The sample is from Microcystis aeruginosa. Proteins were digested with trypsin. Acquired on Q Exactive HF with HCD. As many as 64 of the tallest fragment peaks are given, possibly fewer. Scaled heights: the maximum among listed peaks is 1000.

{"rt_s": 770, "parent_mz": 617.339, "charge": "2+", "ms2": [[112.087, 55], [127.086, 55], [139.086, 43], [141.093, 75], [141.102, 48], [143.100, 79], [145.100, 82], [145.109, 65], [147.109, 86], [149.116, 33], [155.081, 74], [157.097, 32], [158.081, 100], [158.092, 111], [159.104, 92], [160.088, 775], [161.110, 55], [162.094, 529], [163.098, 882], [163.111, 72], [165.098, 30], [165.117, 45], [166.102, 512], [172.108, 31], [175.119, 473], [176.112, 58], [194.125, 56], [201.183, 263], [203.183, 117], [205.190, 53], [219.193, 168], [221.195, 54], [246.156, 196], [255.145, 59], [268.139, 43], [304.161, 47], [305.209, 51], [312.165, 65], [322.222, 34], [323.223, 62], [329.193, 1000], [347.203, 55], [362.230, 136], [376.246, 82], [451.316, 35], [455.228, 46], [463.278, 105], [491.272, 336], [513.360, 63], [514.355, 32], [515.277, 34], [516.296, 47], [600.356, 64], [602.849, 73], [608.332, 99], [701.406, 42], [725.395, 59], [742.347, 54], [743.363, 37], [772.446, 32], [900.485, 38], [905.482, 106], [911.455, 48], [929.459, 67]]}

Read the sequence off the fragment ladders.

Precursor m/z = 617.339, charge = 2+, neutral mass = 1232.663 Da.

Start at 19.018 (water plus a proton) and follow the y series from the C-terminus:
y1 175.119: +156.101 = R
y2 246.156: +71.037 = A
y3 347.203: +101.047 = T
The last y ion falls 886.47 short of MH+, which corresponds to a gap of unknown composition

From a start of one proton (1.007), the b ions read from the N-terminal end:
b1 362.230: +361.223 = G with the terminal +304.21
b2 491.272: +129.042 = E
b4 701.406: +210.134 = a gap that could be L/I + P
b5 772.446: +71.040 = A

The complement of y 347.203 lies 115.03 from b 772.446: D

Partial sequence: (itraq8)-GE(210.134 Da)ADTAR.

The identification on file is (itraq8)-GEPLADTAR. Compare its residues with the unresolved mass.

PL accounts for the 210.134 gap (calc. 210.137).
The peptide's calculated mass is 1232.667 Da.

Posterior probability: 0.99
Fragment ions:
y3-H2O	329.193
y1	175.119
b2	491.272
y2	246.156
b1	362.230
y1-NH3	158.092
a2	463.278
p-H2O(2+)	608.332
y7-H2O	725.395
imm. R-NH3	112.087
y3	347.203
intact tag	305.209
b4	701.406
b5	772.446